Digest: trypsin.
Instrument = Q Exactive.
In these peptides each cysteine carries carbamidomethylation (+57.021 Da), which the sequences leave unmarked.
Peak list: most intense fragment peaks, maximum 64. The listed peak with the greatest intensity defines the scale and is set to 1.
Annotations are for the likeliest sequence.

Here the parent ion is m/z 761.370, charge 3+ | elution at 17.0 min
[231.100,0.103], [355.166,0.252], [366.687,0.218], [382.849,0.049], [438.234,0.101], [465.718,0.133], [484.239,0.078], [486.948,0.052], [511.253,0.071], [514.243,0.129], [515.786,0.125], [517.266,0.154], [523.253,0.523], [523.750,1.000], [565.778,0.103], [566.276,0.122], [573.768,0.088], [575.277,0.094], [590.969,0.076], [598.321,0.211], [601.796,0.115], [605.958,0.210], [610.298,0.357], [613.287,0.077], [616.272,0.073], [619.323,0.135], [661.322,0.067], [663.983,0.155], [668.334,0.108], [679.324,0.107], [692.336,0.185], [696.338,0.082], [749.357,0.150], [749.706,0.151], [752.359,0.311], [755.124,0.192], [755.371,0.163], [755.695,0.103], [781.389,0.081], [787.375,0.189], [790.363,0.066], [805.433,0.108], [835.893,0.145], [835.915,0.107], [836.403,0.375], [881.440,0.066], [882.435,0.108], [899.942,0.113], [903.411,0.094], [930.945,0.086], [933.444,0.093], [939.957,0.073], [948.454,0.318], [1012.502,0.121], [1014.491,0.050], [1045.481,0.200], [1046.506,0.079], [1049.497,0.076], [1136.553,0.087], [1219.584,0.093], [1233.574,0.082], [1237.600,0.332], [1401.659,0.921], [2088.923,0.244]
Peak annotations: 438.234: PATPA internal, 465.718: y8-H2O(2+), 484.239: b5, 511.253: PASTPG internal, 514.243: y9-H2O(2+), 523.253: y9(2+), 573.768: y10(2+), 661.322: y5, 692.336: b7-NH3, 755.371: precursor-H2O(3+), 755.695: precursor-NH3(3+), 787.375: y15(2+), 790.363: y6, 835.893: y16(2+), 881.440: b9, 899.942: y17(2+), 939.957: y18-NH3(2+), 948.454: y8, 1045.481: y9, 1136.553: b12, 1219.584: b13-H2O, 1233.574: y11, 1237.600: b13, 1401.659: y13
Matches:
  SVAEPQPATPASTPGTETEQQR: 90%
Mods: none
Theoretical neutral mass: 2281.0822 Da
Explained intensity: 40%
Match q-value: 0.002
Protein: GCK domain-containing protein (CHLRE_03g144827v5, A0A2K3DV93)
Species: Chlamydomonas reinhardtii
Observed mass: 2281.088 Da
Cleavage: one end was not made by the enzyme
Order not fixed by the main ion series: S1-P5, A8-T9, P10-A11, G15-T16, T18-R22